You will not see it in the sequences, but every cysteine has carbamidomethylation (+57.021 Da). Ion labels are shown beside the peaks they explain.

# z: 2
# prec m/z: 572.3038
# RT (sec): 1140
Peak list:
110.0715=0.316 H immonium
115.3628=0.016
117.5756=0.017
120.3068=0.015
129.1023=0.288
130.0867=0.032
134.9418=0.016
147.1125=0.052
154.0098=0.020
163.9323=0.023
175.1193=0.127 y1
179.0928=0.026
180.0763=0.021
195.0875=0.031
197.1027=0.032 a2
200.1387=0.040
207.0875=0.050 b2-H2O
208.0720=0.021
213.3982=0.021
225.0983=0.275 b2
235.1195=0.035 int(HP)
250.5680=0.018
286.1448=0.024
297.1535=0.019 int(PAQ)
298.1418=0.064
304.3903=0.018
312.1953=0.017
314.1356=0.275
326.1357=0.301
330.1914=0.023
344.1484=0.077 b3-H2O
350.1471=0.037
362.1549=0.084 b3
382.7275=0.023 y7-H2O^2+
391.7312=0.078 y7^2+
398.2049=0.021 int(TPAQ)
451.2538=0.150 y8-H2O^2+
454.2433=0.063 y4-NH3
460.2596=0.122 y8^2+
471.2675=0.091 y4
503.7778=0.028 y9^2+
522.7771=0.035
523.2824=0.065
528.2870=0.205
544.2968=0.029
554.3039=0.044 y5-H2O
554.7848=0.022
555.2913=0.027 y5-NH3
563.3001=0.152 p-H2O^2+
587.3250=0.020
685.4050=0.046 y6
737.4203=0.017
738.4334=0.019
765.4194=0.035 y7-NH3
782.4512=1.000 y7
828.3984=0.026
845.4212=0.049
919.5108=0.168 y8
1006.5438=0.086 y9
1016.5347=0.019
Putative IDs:
1. HSHPLTPAQR (99%)
Formula: C49H78N18O14
Explained intensity: 62%
Bond coverage: 6 of 9
Precursor neutral mass: 1142.593 Da
Residues whose order the peaks leave open: L5-T6, P7-Q9

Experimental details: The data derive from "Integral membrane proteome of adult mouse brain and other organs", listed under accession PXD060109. Source organism: Mus musculus. Sample details: genotype: wild type; material: kidney; extract: integral membrane fraction (carbonate-extracted); time: adult. For digestion, trypsin was used.